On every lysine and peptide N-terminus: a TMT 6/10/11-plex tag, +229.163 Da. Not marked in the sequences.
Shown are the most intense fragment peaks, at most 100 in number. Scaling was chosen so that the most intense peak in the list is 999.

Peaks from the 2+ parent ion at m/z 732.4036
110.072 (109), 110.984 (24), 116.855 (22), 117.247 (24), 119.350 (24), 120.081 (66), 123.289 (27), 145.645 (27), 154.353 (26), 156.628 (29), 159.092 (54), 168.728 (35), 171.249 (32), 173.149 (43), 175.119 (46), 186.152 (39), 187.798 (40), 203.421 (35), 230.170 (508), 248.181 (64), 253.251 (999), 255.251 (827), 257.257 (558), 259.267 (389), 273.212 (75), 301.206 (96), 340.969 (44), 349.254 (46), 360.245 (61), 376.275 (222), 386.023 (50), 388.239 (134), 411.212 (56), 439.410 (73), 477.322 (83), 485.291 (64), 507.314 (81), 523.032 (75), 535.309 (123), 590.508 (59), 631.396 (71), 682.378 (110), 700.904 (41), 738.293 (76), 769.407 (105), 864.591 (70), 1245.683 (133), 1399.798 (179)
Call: ASFFSAM(ox)TK (confidence 0.99)
Modified residues: oxidation on M7; Chemical formula: C61[13C]8H108N12[15N]2O18S; Protein match: Pyruvate kinase (KIW84_062138, A0A9D4W506); Location: 23-31; Species: Pisum sativum; Order not fixed by the main ion series: A6-M7
Annotated peaks: F immonium = 120.081; intact tag = 230.170; a1 = 273.212; b1 = 301.206; a2 = 360.245; y1 = 376.275; b2 = 388.239; y2 = 477.322; a3 = 507.314; b3 = 535.309; y4-CH4SO = 631.396; b4 = 682.378; b5 = 769.407

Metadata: The sample under study is from Lathyrus oleraceus subsp. oleraceus. Recorded for this sample: material: seed protein isolate. Digestion of the proteins employed trypsin. Spectra were acquired on Q Exactive.